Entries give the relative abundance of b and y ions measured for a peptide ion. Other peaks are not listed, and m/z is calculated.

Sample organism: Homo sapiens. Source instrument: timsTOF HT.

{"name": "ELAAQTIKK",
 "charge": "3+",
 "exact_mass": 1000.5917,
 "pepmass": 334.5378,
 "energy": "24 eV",
 "msms": [[275.208, 100, "y(2)"], [344.721, 60, "y(6) 2+"], [388.292, 59, "y(3)"], [428.250, 27, "b(8) 2+"], [489.340, 72, "y(4)"], [617.398, 71, "y(5)"], [688.435, 51, "y(6)"], [759.472, 38, "y(7)"]]}

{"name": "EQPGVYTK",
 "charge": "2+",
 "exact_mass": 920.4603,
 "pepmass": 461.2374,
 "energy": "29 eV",
 "msms": [[248.160, 41, "y(2)"], [411.224, 14, "y(3)"], [510.292, 14, "y(4)"], [511.251, 28, "b(5)"], [567.314, 77, "y(5)"], [664.366, 100, "y(6)"]]}

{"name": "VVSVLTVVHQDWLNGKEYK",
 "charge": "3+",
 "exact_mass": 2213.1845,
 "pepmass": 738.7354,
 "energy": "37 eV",
 "msms": [[199.144, 4, "b(2)"], [286.176, 9, "b(3)"], [310.176, 12, "y(2)"], [312.671, 8, "y(5) 2+"], [426.235, 9, "y(7) 2+"], [439.219, 10, "y(3)"], [498.329, 7, "b(5)"], [519.274, 8, "y(8) 2+"], [567.314, 7, "y(4)"], [589.332, 8, "b(11) 2+"], [599.376, 6, "b(6)"], [624.335, 10, "y(5)"], [640.817, 8, "y(10) 2+"], [698.445, 3, "b(7)"], [709.347, 12, "y(11) 2+"], [738.378, 13, "y(6)"], [758.881, 11, "y(12) 2+"], [808.415, 8, "y(13) 2+"], [851.462, 5, "y(7)"], [858.939, 7, "y(14) 2+"], [915.481, 29, "y(15) 2+"], [953.015, 9, "b(17) 2+"], [965.015, 8, "y(16) 2+"], [1008.531, 100, "y(17) 2+"], [1037.542, 9, "y(8)"], [1058.065, 12, "y(18) 2+"], [1152.568, 6, "y(9)"], [1177.658, 4, "b(11)"], [1280.627, 4, "y(10)"], [1363.737, 4, "b(12)"], [1417.686, 6, "y(11)"], [1516.754, 7, "y(12)"], [1615.823, 6, "y(13)"]]}

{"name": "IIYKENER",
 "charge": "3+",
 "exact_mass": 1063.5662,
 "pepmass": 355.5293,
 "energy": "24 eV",
 "msms": [[338.175, 38, "y(5) 2+"], [418.204, 12, "y(3)"], [419.706, 51, "y(6) 2+"], [547.247, 55, "y(4)"], [675.342, 100, "y(5)"], [838.405, 53, "y(6)"]]}

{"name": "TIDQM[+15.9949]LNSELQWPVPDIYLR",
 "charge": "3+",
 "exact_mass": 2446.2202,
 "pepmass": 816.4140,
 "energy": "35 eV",
 "msms": [[388.719, 86, "y(6) 2+"], [458.225, 42, "b(4)"], [486.779, 63, "y(8) 2+"], [564.350, 32, "y(4)"], [579.819, 79, "y(9) 2+"], [605.260, 62, "b(5)"], [718.344, 49, "b(6)"], [776.430, 67, "y(6)"], [832.387, 29, "b(7)"], [919.419, 35, "b(8)"], [972.551, 100, "y(8)"], [1048.462, 59, "b(9)"], [1158.631, 55, "y(9)"], [1161.546, 35, "b(10)"], [1289.604, 98, "b(11)"]]}

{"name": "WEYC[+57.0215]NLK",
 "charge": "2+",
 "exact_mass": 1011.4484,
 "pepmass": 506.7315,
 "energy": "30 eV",
 "msms": [[374.240, 70, "y(3)"], [479.193, 54, "b(3)"], [534.270, 57, "y(4)"], [639.223, 65, "b(4)"], [697.334, 100, "y(5)"], [826.376, 100, "y(6)"]]}

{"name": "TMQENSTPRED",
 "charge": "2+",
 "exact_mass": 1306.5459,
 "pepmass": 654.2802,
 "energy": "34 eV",
 "msms": [[361.154, 73, "b(3)"], [419.188, 51, "y(3)"], [516.241, 52, "y(4)"], [617.289, 100, "y(5)"], [704.321, 44, "y(6)"], [818.364, 67, "y(7)"], [947.406, 55, "y(8)"], [1075.465, 50, "y(9)"], [1206.505, 42, "y(10)"]]}

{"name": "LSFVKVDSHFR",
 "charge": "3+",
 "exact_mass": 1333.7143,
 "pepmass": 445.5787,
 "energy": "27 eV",
 "msms": [[322.187, 88, "y(2)"], [444.738, 70, "y(7) 2+"], [459.246, 42, "y(3)"], [494.272, 86, "y(8) 2+"], [546.278, 48, "y(4)"], [611.322, 76, "y(10) 2+"], [661.305, 52, "y(5)"], [760.374, 84, "y(6)"], [888.469, 42, "y(7)"], [987.537, 100, "y(8)"], [1134.605, 76, "y(9)"]]}

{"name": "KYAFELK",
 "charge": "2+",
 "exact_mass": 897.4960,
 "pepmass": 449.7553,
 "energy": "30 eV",
 "msms": [[260.197, 39, "y(2)"], [292.166, 100, "b(2)"], [389.239, 25, "y(3)"], [536.308, 81, "y(4)"], [607.345, 52, "y(5)"], [639.314, 22, "b(5)"], [752.398, 31, "b(6)"], [770.408, 80, "y(6)"]]}

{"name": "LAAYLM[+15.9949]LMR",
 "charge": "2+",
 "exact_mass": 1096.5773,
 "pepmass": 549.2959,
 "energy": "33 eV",
 "msms": [[306.159, 61, "y(2)"], [419.229, 39, "b(4)"], [419.243, 27, "y(3)"], [566.279, 32, "y(4)"], [679.348, 77, "b(6)"], [679.363, 100, "y(5)"], [842.426, 73, "y(6)"], [913.463, 69, "y(7)"], [984.501, 53, "y(8)"]]}

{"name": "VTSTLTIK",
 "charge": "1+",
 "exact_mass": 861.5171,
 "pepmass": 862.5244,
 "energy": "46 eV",
 "msms": [[389.203, 63, "b(4)"], [575.376, 84, "y(5)"], [603.335, 70, "b(6)"], [662.408, 100, "y(6)"], [716.419, 56, "b(7)"]]}

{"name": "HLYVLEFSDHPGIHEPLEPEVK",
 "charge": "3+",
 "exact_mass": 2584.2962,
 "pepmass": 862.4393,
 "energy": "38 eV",
 "msms": [[246.181, 27, "y(2)"], [251.150, 50, "b(2)"], [414.214, 67, "b(3)"], [472.277, 65, "y(4)"], [513.282, 39, "b(4)"], [621.301, 25, "b(10) 2+"], [626.366, 20, "b(5)"], [672.862, 57, "y(12) 2+"], [741.391, 58, "y(13) 2+"], [754.880, 38, "b(13) 2+"], [755.409, 37, "b(6)"], [811.456, 35, "y(7)"], [823.410, 32, "b(14) 2+"], [887.931, 55, "b(15) 2+"], [915.955, 54, "y(16) 2+"], [936.457, 70, "b(16) 2+"], [940.499, 22, "y(8)"], [980.476, 56, "y(17) 2+"], [989.509, 50, "b(8)"], [1037.018, 43, "y(18) 2+"], [1057.521, 35, "b(18) 2+"], [1077.557, 18, "y(9)"], [1086.552, 59, "y(19) 2+"], [1104.536, 40, "b(9)"], [1106.047, 31, "b(19) 2+"], [1168.084, 100, "y(20) 2+"], [1170.568, 23, "b(20) 2+"], [1224.626, 67, "y(21) 2+"], [1241.595, 33, "b(10)"], [1344.716, 40, "y(12)"], [1481.775, 30, "y(13)"]]}

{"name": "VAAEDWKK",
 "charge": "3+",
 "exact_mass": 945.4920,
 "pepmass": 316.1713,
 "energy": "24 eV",
 "msms": [[275.208, 63, "y(2)"], [353.182, 34, "y(5) 2+"], [388.701, 33, "y(6) 2+"], [424.219, 12, "y(7) 2+"], [461.287, 100, "y(3)"], [576.314, 41, "y(4)"], [705.357, 34, "y(5)"], [776.394, 72, "y(6)"]]}